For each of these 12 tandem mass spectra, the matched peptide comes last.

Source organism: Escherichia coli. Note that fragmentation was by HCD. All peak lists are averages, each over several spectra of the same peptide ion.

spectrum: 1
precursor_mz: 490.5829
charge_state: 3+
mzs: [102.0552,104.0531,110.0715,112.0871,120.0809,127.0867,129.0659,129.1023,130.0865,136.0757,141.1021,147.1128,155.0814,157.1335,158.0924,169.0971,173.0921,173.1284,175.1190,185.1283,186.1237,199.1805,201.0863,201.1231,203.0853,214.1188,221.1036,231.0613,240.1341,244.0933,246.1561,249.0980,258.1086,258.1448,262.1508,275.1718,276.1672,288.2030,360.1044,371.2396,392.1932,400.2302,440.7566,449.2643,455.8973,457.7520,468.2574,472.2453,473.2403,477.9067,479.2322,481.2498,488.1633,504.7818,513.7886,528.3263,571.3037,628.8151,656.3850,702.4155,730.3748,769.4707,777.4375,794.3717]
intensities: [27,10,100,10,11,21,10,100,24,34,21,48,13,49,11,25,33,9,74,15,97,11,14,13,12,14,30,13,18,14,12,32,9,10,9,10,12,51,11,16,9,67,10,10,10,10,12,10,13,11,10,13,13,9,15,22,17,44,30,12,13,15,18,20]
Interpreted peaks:
| m/z | ion |
|---|---|
| 175.1190 | y1 |
| 400.2302 | y3 |
| 528.3263 | y4 |
| 656.3850 | y5 |
| 769.4707 | y6 |
| 449.2643 | y7^2 |
| 513.7886 | y8^2 |
| 571.3037 | y9^2 |
| 628.8151 | y10^2 |
| 214.1188 | b2 |
| 158.0924 | y1-NH3 |
| 440.7566 | y7-NH3^2 |
| 504.7818 | y8-H2O^2 |
| 186.1237 | a2 |
| 360.1044 | DDE internal |
| 488.1633 | DDEQ internal |
| 102.0552 | imm. E |
| 112.0871 | imm. R-NH3 |
First choice: NVDDEQIQKPQR (99%)
Calculated monoisotopic mass: 1468.7270 Da
Protein: Magnesium-transporting ATPase, P-type 1 (mgtA, P0ABB8)
Protein positions: 748-759

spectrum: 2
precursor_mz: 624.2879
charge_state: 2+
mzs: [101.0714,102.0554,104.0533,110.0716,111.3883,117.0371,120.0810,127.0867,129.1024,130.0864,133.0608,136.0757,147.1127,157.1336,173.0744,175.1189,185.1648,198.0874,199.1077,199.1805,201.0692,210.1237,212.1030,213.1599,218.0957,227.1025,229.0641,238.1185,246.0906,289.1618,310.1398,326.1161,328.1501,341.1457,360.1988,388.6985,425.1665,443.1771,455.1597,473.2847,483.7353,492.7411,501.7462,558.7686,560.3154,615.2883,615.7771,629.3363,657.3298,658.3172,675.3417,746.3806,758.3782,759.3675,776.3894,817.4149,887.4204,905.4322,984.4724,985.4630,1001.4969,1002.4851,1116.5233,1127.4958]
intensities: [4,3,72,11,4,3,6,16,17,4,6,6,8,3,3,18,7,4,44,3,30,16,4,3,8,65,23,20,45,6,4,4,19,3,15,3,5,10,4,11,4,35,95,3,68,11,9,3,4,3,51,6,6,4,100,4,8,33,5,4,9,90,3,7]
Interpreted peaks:
| m/z | ion |
|---|---|
| 175.1189 | y1 |
| 289.1618 | y2 |
| 360.1988 | y3 |
| 473.2847 | y4 |
| 560.3154 | y5 |
| 675.3417 | y6 |
| 776.3894 | y7 |
| 388.6985 | y7^2 |
| 905.4322 | y8 |
| 1002.4851 | y9 |
| 501.7462 | y9^2 |
| 1116.5233 | y10 |
| 558.7686 | y10^2 |
| 246.0906 | b2 |
| 657.3298 | y6-H2O |
| 658.3172 | y6-NH3 |
| 758.3782 | y7-H2O |
| 759.3675 | y7-NH3 |
| 887.4204 | y8-H2O |
| 984.4724 | y9-H2O |
| 985.4630 | y9-NH3 |
| 492.7411 | y9-H2O^2 |
| 229.0641 | b2-NH3 |
| 326.1161 | b3-NH3 |
| 455.1597 | b4-NH3 |
| 218.0957 | a2 |
| 615.2883 | precursor-H2O^2 |
| 615.7771 | precursor-NH3^2 |
| 199.1077 | PE-CO internal |
| 212.1030 | NP internal |
| 227.1025 | PE internal |
| 310.1398 | PET-H2O internal |
| 328.1501 | PET internal |
| 341.1457 | NPE internal |
| 443.1771 | PETN[+0.9840] internal |
| 102.0554 | imm. E |
| 104.0533 | imm. M |
First choice: MNPETN[+0.9840]SIANR (99%)
Calculated monoisotopic mass: 1246.5612 Da
Protein: NADH-quinone oxidoreductase subunit A (nuoA, P0AFC3)
Protein positions: 135-145

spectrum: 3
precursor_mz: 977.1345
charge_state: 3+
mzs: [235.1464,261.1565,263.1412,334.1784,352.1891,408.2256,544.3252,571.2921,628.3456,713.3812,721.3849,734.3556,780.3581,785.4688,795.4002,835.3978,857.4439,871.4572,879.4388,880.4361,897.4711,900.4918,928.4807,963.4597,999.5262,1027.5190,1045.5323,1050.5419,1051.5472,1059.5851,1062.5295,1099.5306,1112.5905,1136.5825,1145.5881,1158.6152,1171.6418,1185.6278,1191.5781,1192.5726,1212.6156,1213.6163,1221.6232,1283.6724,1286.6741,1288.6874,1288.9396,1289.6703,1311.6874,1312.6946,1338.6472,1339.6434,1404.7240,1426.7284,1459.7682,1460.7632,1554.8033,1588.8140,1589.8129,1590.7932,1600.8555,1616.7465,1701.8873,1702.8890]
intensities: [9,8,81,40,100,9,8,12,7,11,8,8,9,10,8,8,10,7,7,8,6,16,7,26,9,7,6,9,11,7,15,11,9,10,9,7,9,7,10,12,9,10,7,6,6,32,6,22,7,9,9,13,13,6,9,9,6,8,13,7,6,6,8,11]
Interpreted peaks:
| m/z | ion |
|---|---|
| 261.1565 | y2 |
| 408.2256 | y3 |
| 571.2921 | y4 |
| 734.3556 | y5 |
| 835.3978 | y6 |
| 963.4597 | y8 |
| 1062.5295 | y9 |
| 897.4711 | y15^2 |
First choice: N[+0.9840]LGRGYDDEDILKYVDVGATYYFNK (90%)
Calculated monoisotopic mass: 2928.3818 Da
Protein: Outer membrane porin C (ompC, P06996)
Protein positions: 305-329

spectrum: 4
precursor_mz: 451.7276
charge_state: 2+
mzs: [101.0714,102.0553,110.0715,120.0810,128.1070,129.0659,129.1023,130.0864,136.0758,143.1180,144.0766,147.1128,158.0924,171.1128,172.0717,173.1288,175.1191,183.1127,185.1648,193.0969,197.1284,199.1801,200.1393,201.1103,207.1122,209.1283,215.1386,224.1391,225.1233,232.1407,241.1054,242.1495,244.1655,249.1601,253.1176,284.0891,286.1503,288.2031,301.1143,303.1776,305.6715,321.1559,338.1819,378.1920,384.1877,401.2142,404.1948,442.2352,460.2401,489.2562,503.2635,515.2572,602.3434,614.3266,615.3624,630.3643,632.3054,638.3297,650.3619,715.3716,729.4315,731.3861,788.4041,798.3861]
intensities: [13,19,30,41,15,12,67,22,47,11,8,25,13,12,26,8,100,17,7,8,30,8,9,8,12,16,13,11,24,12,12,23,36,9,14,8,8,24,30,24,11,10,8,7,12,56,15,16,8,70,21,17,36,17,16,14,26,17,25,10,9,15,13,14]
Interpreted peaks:
| m/z | ion |
|---|---|
| 175.1191 | y1 |
| 232.1407 | y2 |
| 303.1776 | y3 |
| 489.2562 | y4 |
| 602.3434 | y5 |
| 731.3861 | y6 |
| 788.4041 | y7 |
| 172.0717 | b2 |
| 301.1143 | b3 |
| 158.0924 | y1-NH3 |
| 286.1503 | y3-NH3 |
| 284.0891 | b3-NH3 |
| 144.0766 | a2 |
| 102.0553 | imm. E |
First choice: NGEIWAGR (99%)
Calculated monoisotopic mass: 901.4406 Da

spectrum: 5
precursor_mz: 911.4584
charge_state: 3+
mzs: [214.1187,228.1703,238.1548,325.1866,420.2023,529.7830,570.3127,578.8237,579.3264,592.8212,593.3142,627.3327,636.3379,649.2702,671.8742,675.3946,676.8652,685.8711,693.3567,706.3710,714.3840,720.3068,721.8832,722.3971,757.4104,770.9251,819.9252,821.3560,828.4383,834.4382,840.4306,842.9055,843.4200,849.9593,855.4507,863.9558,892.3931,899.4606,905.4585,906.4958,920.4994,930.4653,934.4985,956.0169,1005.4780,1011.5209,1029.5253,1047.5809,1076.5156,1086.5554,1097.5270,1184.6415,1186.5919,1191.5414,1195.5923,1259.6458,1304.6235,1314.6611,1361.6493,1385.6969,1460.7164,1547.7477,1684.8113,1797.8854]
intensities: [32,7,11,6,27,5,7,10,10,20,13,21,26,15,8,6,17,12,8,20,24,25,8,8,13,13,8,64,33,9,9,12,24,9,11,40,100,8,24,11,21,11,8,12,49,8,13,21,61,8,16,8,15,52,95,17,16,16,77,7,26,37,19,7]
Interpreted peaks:
| m/z | ion |
|---|---|
| 420.2023 | y3 |
| 649.2702 | y5 |
| 720.3068 | y6 |
| 821.3560 | y7 |
| 892.3931 | y8 |
| 1005.4780 | y9 |
| 1076.5156 | y10 |
| 1191.5414 | y11 |
| 1304.6235 | y12 |
| 1361.6493 | y13 |
| 1460.7164 | y14 |
| 1547.7477 | y15 |
| 1684.8113 | y16 |
| 842.9055 | y16^2 |
| 1797.8854 | y17 |
| 1097.5270 | y20^2 |
| 1195.5923 | y22^2 |
| 1259.6458 | y23^2 |
| 593.3142 | b10^2 |
| 1186.5919 | y22-H2O^2 |
| 325.1866 | b3-H2O |
| 819.9252 | b15-H2O^2 |
| 855.4507 | b16-H2O^2 |
| 905.4585 | precursor-H2O^3 |
| 228.1703 | VK internal |
| 706.3710 | PVHQML internal |
First choice: N[+0.9840]VKPVHQMLHSVGLDALATANDMNR (98%)
Calculated monoisotopic mass: 2731.3534 Da
Protein: Sulfite reductase [NADPH] hemoprotein beta-component (cysI, P17846)
Protein positions: 129-153

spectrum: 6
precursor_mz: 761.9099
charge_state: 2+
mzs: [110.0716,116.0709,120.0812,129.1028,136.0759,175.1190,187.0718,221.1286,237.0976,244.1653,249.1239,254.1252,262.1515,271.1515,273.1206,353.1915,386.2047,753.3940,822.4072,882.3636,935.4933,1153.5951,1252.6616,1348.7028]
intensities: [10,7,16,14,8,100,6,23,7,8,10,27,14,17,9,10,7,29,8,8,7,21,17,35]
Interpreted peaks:
| m/z | ion |
|---|---|
| 175.1190 | y1 |
| 822.4072 | y7 |
| 935.4933 | y8 |
| 1153.5951 | y10 |
| 1252.6616 | y11 |
| 271.1515 | b2 |
| 1348.7028 | b12 |
| 273.1206 | y2-NH3 |
| 386.2047 | y3-NH3 |
| 254.1252 | b2-NH3 |
| 353.1915 | b3-NH3 |
| 753.3940 | precursor-NH3^2 |
| 120.0812 | imm. F |
First choice: NRVAFINTGFLDR (90%)
Calculated monoisotopic mass: 1521.8052 Da
Protein: Malate synthase G (glcB, P37330)
Protein positions: 444-456

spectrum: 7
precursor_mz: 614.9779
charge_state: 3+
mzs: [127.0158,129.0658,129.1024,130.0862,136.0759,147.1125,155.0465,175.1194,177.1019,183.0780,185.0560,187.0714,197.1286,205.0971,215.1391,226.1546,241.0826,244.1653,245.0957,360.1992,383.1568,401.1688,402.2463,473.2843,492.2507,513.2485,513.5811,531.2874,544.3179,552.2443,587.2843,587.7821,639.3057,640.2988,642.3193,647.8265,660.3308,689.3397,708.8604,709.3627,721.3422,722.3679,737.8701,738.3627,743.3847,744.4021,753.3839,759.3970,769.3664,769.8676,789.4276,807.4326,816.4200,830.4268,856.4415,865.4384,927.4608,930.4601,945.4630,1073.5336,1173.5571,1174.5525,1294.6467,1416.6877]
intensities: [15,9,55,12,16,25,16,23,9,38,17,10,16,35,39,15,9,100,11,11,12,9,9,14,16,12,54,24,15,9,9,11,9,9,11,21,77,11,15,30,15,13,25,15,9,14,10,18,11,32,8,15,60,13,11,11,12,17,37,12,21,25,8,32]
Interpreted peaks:
| m/z | ion |
|---|---|
| 175.1194 | y1 |
| 402.2463 | y3 |
| 531.2874 | y4 |
| 660.3308 | y5 |
| 759.3970 | y6 |
| 816.4200 | y7 |
| 945.4630 | y8 |
| 1073.5336 | y9 |
| 722.3679 | y12^2 |
| 807.4326 | y14^2 |
| 721.3422 | b13^2 |
| 642.3193 | y5-H2O |
| 927.4608 | y8-H2O |
| 383.1568 | b4-NH3 |
| 639.3057 | b6-H2O |
| 640.2988 | b6-NH3 |
| 753.3839 | b7-NH3 |
| 769.3664 | b14-H2O^2 |
First choice: NN[+0.9840]GIKELQEGVEENIR (98%)
Calculated monoisotopic mass: 1841.9119 Da
Protein: Putative aminohydrolase SsnA (ssnA, Q46812)
Protein positions: 160-175

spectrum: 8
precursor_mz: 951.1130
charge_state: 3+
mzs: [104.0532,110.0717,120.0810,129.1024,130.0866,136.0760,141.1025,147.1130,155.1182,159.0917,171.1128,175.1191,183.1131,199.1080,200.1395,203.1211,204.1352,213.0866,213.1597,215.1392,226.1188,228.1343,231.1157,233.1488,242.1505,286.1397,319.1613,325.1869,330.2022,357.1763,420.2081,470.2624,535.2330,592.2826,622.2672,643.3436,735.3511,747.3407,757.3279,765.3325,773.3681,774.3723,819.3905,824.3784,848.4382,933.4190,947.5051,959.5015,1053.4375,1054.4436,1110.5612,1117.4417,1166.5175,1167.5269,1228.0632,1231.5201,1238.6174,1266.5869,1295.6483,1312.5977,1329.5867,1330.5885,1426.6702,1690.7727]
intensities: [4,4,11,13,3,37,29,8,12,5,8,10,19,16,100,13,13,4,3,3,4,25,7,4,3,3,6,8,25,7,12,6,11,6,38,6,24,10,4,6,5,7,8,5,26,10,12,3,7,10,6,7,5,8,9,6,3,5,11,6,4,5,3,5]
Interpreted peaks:
| m/z | ion |
|---|---|
| 147.1130 | y1 |
| 204.1352 | y2 |
| 319.1613 | y3 |
| 420.2081 | y4 |
| 535.2330 | y5 |
| 622.2672 | y6 |
| 735.3511 | y7 |
| 848.4382 | y8 |
| 947.5051 | y9 |
| 1110.5612 | y10 |
| 1238.6174 | y12 |
| 1295.6483 | y13 |
| 1426.6702 | y14 |
| 1690.7727 | y16 |
| 1228.0632 | y23^2 |
| 129.1024 | y1-H2O |
| 130.0866 | y1-NH3 |
| 104.0532 | imm. M |
| 110.0717 | imm. H |
| 136.0760 | imm. Y |
| 159.0917 | imm. W |
First choice: N[+0.9840]LPAPDAGTHWTYMGGAYVLISDTDGK (99%)
Calculated monoisotopic mass: 2850.3171 Da
Protein: Nickel/cobalt homeostasis protein RcnB (rcnB, P64534)
Protein positions: 73-99

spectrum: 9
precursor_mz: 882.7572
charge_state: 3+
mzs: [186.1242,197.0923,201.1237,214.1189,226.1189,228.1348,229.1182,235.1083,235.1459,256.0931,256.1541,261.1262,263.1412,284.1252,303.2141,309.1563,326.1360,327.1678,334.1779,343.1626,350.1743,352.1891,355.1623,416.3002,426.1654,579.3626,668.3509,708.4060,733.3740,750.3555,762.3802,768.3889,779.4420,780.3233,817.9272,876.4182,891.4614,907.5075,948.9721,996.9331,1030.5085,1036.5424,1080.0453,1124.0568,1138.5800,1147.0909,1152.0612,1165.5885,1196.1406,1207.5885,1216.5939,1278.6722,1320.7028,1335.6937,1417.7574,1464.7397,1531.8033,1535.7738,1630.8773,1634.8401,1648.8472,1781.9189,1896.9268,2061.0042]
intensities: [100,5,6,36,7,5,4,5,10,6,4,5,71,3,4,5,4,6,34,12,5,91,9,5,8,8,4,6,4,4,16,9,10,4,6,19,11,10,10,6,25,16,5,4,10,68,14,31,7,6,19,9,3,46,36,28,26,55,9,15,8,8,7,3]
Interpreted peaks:
| m/z | ion |
|---|---|
| 303.2141 | y2 |
| 416.3002 | y3 |
| 579.3626 | y4 |
| 708.4060 | y5 |
| 779.4420 | y6 |
| 907.5075 | y7 |
| 1036.5424 | y8 |
| 1165.5885 | y9 |
| 1278.6722 | y10 |
| 1335.6937 | y11 |
| 668.3509 | y11^2 |
| 1464.7397 | y12 |
| 1535.7738 | y13 |
| 768.3889 | y13^2 |
| 1634.8401 | y14 |
| 817.9272 | y14^2 |
| 1781.9189 | y15 |
| 891.4614 | y15^2 |
| 1896.9268 | y16 |
| 948.9721 | y16^2 |
| 1030.5085 | y17^2 |
| 1080.0453 | y18^2 |
| 1152.0612 | y20^2 |
| 1216.5939 | y21^2 |
| 1207.5885 | y21-H2O^2 |
| 197.0923 | b2-H2O |
| 326.1360 | b3-H2O |
| 350.1743 | SVY internal |
| 426.1654 | YDF internal |
First choice: N[+0.9840]VEGSVYDFVAEGIEEQAEYLKR (99%)
Calculated monoisotopic mass: 2645.2497 Da
Protein: ATP-binding protein Uup (uup, P43672)
Protein positions: 78-100

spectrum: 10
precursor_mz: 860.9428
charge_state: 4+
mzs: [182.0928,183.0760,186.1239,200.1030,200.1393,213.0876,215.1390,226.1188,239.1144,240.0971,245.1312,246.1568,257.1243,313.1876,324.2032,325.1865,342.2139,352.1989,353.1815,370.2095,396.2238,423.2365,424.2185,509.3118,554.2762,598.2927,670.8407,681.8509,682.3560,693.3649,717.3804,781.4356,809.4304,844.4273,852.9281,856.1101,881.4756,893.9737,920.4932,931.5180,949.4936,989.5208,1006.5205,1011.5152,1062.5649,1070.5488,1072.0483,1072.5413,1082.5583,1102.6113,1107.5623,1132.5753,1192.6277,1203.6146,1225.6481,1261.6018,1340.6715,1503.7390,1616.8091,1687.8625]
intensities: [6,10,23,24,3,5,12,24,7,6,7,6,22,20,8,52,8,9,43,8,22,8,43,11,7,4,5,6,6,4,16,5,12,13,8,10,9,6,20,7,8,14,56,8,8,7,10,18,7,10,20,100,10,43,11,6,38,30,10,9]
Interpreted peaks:
| m/z | ion |
|---|---|
| 246.1568 | y2 |
| 693.3649 | y7 |
| 920.4932 | y9 |
| 1132.5753 | y11 |
| 1203.6146 | y12 |
| 1340.6715 | y13 |
| 670.8407 | y13^2 |
| 1503.7390 | y14 |
| 1616.8091 | y15 |
| 1687.8625 | y16 |
| 844.4273 | y16^2 |
| 893.9737 | y17^2 |
| 1006.5205 | y19^2 |
| 949.4936 | y18-NH3^2 |
| 598.2927 | b6-NH3 |
| 257.1243 | QAG internal |
| 313.1876 | AGIA internal |
| 325.1865 | PQV internal |
| 370.2095 | QAGI internal |
| 396.2238 | PQVA internal |
| 509.3118 | PQVAI internal |
First choice: NTVATQARQAGIAM[+15.9949]PQVAIYHAPDINAFATGAR (90%)
Calculated monoisotopic mass: 3439.7419 Da
Protein: Protease HtpX (htpX, P23894)
Protein positions: 80-112

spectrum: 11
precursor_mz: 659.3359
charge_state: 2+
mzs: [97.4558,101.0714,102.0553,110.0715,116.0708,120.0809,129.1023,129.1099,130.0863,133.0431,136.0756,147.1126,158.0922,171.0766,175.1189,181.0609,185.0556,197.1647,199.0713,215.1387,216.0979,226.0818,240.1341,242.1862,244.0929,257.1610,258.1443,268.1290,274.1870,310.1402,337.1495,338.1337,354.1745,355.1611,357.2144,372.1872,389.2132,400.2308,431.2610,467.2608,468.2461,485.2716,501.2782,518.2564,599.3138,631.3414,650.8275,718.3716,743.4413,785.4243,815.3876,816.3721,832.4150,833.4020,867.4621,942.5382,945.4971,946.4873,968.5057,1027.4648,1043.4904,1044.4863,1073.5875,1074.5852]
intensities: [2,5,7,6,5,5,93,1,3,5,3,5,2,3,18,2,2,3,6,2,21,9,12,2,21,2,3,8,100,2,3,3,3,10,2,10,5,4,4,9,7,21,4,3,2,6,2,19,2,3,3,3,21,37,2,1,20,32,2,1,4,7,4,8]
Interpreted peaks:
| m/z | ion |
|---|---|
| 175.1189 | y1 |
| 274.1870 | y2 |
| 389.2132 | y3 |
| 518.2564 | y4 |
| 631.3414 | y5 |
| 718.3716 | y6 |
| 833.4020 | y7 |
| 946.4873 | y8 |
| 1074.5852 | y9 |
| 244.0929 | b2 |
| 372.1872 | b3 |
| 485.2716 | b4 |
| 1044.4863 | b9 |
| 158.0922 | y1-NH3 |
| 257.1610 | y2-NH3 |
| 815.3876 | y7-H2O |
| 816.3721 | y7-NH3 |
| 226.0818 | b2-H2O |
| 354.1745 | b3-H2O |
| 355.1611 | b3-NH3 |
| 467.2608 | b4-H2O |
| 468.2461 | b4-NH3 |
| 1027.4648 | b9-NH3 |
| 216.0979 | a2 |
| 650.8275 | precursor-NH3^2 |
| 240.1341 | EK-H2O internal |
| 242.1862 | KL internal |
| 258.1443 | EK internal |
| 357.2144 | KLN[+0.9840] internal |
| 102.0553 | imm. E |
First choice: NEKLN[+0.9840]SLEDVR (99%)
Calculated monoisotopic mass: 1316.6572 Da
Protein: Catalase HPII (katE, P21179)
Protein positions: 62-72

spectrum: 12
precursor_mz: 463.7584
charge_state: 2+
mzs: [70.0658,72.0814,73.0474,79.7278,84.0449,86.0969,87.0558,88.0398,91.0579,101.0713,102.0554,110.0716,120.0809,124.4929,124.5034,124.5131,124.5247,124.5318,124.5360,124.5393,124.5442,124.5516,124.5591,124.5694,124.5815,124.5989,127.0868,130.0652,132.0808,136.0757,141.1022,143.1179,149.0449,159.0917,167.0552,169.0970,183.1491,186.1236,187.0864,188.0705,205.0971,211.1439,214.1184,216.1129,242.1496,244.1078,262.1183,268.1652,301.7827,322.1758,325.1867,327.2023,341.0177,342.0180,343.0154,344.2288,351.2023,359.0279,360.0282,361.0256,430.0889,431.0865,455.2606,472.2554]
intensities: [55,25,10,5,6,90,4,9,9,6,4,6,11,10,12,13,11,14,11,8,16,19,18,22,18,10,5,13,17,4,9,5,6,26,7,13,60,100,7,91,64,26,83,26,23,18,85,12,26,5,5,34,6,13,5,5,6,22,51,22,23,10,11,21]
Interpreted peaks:
| m/z | ion |
|---|---|
| 205.0971 | y1 |
| 262.1183 | y2 |
| 472.2554 | y4 |
| 214.1184 | b2 |
| 327.2023 | b3 |
| 455.2606 | b4 |
| 187.0864 | y1-H2O |
| 244.1078 | y2-H2O |
| 87.0558 | a1 |
| 186.1236 | a2 |
| 183.1491 | PI-CO internal |
| 211.1439 | PI internal |
| 242.1496 | LQ internal |
| 268.1652 | PIG internal |
| 70.0658 | imm. P |
| 72.0814 | imm. V |
| 84.0449 | imm. Q-NH3 |
| 86.0969 | imm. L/I |
| 101.0713 | imm. Q |
| 159.0917 | imm. W |
First choice: NVLQPIGW (99%)
Calculated monoisotopic mass: 925.5022 Da
Protein: Leucine--tRNA ligase (leuS, P07813)
Protein positions: 72-79